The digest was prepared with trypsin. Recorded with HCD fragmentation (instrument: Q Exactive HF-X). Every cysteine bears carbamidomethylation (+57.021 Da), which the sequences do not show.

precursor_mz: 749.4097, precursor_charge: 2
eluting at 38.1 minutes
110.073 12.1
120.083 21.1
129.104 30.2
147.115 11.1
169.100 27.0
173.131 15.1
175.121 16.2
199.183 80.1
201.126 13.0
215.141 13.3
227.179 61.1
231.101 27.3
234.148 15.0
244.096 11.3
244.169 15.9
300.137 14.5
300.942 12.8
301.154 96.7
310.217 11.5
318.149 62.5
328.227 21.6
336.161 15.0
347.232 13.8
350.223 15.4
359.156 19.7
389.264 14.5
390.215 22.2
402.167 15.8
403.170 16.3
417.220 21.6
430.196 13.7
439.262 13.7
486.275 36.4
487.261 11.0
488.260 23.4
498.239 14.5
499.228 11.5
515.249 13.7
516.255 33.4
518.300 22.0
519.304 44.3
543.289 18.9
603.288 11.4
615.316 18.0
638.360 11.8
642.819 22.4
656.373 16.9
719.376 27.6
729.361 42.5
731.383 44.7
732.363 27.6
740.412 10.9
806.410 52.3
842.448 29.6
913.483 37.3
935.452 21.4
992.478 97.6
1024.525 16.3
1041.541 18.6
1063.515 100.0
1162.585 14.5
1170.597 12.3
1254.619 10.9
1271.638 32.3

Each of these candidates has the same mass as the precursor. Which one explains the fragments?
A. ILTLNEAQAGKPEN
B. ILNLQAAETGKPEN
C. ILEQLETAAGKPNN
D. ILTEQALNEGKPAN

D, peptide ILTEQALNEGKPAN. Matched ions (b and y): 6 for A, 3 for B, 2 for C and 12 for D.

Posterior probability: 99%
Fragment assignments: 199.183 = a2 | 227.179 = b2 | 301.154 = y3 | 310.217 = b3-H2O | 328.227 = b3 | 430.196 = int TEQA | 439.262 = b4-H2O | 486.275 = y5 | 615.316 = y6 | 638.360 = b6-H2O | 656.373 = b6 | 729.361 = y7 | 740.412 = prec-H2O^2 | 842.448 = y8 | 913.483 = y9 | 1024.525 = y10-NH3 | 1041.541 = y10 | 1170.597 = y11 | 1254.619 = y12-NH3 | 1271.638 = y12